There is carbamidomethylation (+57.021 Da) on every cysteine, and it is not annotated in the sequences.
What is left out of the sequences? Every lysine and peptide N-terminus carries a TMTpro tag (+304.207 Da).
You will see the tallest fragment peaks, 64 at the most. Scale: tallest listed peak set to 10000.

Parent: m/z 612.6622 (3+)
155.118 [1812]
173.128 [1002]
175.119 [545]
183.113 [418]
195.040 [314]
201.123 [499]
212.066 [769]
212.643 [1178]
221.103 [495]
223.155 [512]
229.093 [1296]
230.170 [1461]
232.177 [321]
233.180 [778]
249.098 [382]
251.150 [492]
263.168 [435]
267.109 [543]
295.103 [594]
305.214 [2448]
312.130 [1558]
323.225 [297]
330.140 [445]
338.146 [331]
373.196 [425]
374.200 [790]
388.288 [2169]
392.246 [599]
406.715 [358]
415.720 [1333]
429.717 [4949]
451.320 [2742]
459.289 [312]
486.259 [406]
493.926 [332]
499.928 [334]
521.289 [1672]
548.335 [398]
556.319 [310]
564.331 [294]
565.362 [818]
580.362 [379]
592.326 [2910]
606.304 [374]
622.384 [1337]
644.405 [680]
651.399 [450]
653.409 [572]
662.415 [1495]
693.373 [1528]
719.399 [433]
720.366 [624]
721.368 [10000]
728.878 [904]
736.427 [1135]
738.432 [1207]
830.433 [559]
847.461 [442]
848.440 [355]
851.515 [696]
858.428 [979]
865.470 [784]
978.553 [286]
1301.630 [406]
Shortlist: {"SEAEHIENGNK": "99%"}
Modified residues: only the fixed ones | Molecular formula: C65[13C]14H128N18[15N]4O27 | Precursor error: -1.2 ppm | Bonds covered: 10 of 10 | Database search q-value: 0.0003 | Neutral mass: 1834.965 Da
Interpreted peaks:
155.118 [1812] <?>
173.128 [1002] <?>
175.119 [545] <?>
183.113 [418] <?>
195.040 [314] <?>
201.123 [499] <?>
212.066 [769] <?>
212.643 [1178] <?>
221.103 [495] <?>
223.155 [512] <internal HI-CO>
229.093 [1296] <?>
230.170 [1461] <?>
232.177 [321] <?>
233.180 [778] <?>
249.098 [382] <internal EH-H2O>
251.150 [492] <internal HI>
263.168 [435] <?>
267.109 [543] <internal EH>
295.103 [594] <?>
305.214 [2448] <whole tag>
312.130 [1558] <?>
323.225 [297] <?>
330.140 [445] <?>
338.146 [331] <internal AEH>
373.196 [425] <?>
374.200 [790] <?>
388.288 [2169] <?>
392.246 [599] <b_1>
406.715 [358] <?>
415.720 [1333] <?>
429.717 [4949] <b_5²⁺>
451.320 [2742] <y_1>
459.289 [312] <?>
486.259 [406] <b_6²⁺>
493.926 [332] <?>
499.928 [334] <?>
521.289 [1672] <b_2>
548.335 [398] <y_2-NH3>
556.319 [310] <?>
564.331 [294] <a_3>
565.362 [818] <y_2>
580.362 [379] <?>
592.326 [2910] <b_3>
606.304 [374] <?>
622.384 [1337] <y_3>
644.405 [680] <?>
651.399 [450] <?>
653.409 [572] <?>
662.415 [1495] <?>
693.373 [1528] <a_4>
719.399 [433] <y_4-NH3>
720.366 [624] <?>
721.368 [10000] <b_4>
728.878 [904] <?>
736.427 [1135] <y_4>
738.432 [1207] <?>
830.433 [559] <a_5>
847.461 [442] <y_5-H2O>
848.440 [355] <y_5-NH3>
851.515 [696] <?>
858.428 [979] <b_5>
865.470 [784] <y_5>
978.553 [286] <y_6>
1301.630 [406] <?>

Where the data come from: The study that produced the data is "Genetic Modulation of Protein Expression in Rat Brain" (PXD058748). Sample from Rattus norvegicus. Experimental condition: material: whole brain. The protease used was trypsin. Mass spectrometer: Orbitrap Fusion. Fragmentation method: HCD.